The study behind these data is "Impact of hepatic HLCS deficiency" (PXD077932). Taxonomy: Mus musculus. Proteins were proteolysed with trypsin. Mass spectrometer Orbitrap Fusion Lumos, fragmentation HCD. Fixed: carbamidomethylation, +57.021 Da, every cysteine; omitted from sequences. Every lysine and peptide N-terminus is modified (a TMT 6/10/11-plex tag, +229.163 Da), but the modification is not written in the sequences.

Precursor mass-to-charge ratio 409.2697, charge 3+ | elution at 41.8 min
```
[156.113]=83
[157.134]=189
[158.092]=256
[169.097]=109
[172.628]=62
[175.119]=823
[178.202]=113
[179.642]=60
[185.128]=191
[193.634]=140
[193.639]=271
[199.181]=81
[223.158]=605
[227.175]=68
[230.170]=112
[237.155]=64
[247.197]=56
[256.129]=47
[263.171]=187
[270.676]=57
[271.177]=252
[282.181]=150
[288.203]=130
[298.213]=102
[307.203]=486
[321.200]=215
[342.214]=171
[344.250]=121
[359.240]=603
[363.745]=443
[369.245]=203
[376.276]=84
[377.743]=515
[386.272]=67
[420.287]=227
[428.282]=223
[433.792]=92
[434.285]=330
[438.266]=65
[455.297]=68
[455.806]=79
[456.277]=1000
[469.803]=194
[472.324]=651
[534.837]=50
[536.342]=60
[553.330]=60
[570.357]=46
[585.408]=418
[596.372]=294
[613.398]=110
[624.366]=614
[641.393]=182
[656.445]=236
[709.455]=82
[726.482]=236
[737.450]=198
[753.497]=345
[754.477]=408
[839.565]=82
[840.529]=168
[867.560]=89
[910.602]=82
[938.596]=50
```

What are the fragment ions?
175.119 (y1 +R); 288.203 (y2 +L); 359.240 (y3 +A); 472.324 (y4 +I); 585.408 (y5 +L); 656.445 (y6 +A); 753.497 (y7 +P); 840.529 (y8 +S); 386.272 (b1 +R); 193.639 (b1 2+); 237.155 (b2 2+ +S); 570.357 (b3 +P); 641.393 (b4 +A); 321.200 (b4 2+); 754.477 (b5 +L); 377.743 (b5 2+); 867.560 (b6 +I); 434.285 (b6 2+); 938.596 (b7 +A); 469.803 (b7 2+); 158.092 (y1-NH3); 271.177 (y2-NH3); 342.214 (y3-NH3); 455.297 (b2-H2O); 456.277 (b2-NH3); 553.330 (b3-NH3); 624.366 (b4-NH3); 737.450 (b5-NH3); 726.482 (a5); 839.565 (a6); 910.602 (a7); 613.398 (p 2+); 157.134 (internal-AL-CO); 169.097 (internal-PA); 185.128 (internal-AL); 199.181 (internal-LI-CO); 227.175 (internal-LI); 256.129 (internal-SPA); 282.181 (internal-PAL); 298.213 (internal-ALI); 230.170 (whole tag)

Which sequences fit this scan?
- RSPALIALR - confident

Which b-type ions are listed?
b1, b2, b3, b4, b5, b6 and b7.

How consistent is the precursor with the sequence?
That is an error of +0.3 ppm, since the calculated m/z is 409.2696.

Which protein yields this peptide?
Aldo-keto reductase family 1 member C13 (Akr1c13, Q8VC28), residues 250 to 258 (not unique: other genes encoding it, 1).